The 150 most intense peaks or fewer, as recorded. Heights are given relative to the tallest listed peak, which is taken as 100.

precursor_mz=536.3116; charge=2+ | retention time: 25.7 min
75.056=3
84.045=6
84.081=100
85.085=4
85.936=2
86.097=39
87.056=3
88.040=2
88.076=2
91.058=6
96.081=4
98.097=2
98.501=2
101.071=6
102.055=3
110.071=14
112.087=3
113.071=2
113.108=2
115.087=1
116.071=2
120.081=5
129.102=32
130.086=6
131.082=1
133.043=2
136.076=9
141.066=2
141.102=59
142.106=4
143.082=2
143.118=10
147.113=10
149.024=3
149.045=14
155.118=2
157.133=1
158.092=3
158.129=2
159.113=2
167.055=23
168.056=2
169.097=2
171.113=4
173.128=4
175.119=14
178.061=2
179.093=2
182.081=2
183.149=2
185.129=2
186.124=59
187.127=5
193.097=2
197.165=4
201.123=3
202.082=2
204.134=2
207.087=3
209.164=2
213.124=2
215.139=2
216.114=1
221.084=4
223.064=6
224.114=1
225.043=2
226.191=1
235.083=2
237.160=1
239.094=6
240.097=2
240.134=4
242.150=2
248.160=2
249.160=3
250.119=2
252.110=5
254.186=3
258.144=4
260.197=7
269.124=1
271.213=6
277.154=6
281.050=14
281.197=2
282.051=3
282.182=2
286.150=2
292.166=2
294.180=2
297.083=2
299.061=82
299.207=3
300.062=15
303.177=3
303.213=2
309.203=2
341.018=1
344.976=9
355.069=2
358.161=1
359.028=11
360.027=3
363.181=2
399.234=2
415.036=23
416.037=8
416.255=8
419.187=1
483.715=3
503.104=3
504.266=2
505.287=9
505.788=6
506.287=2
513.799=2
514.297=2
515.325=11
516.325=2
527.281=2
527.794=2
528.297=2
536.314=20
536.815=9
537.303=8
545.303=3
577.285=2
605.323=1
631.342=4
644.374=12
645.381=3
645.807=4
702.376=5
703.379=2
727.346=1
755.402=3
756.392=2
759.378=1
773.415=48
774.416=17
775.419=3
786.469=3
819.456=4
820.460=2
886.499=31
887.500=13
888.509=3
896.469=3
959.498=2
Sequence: [+57.0215]-KIEEVIQR, probability 0.75; else K[+57.0215]IEEVIQR, probability 0.15
Observed mass: 1070.609 Da
Peak annotations (best match):
imm E-H2O: 84.045
imm K-NH3: 84.081
imm K-NH3 iso1: 85.085
imm L/I: 86.097
imm Q: 101.071
imm E: 102.055
imm R-NH3: 112.087
y1-NH3: 158.092
a1: 158.129
y1: 175.119
b1: 186.124
b1 iso1: 187.127
a2: 271.213
b2-H2O: 281.197
b2-NH3: 282.182
y2-NH3: 286.150
b2: 299.207
y2: 303.177
internal EEV: 358.161
y3-NH3: 399.234
y4: 515.325
y4 iso1: 516.325
precursor-NH3++: 527.794
precursor-NH3++ iso1: 528.297
precursor++: 536.314
precursor++ iso1: 536.815
y5: 644.374
y5 iso1: 645.381
y6-H2O: 755.402
y6-NH3: 756.392
y6: 773.415
y6 iso1: 774.416
y6 iso2: 775.419
y7: 886.499
y7 iso1: 887.500
y7 iso2: 888.509

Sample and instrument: Sample details: material: liver. Proteins were proteolysed with trypsin. Fragmentation used: HCD.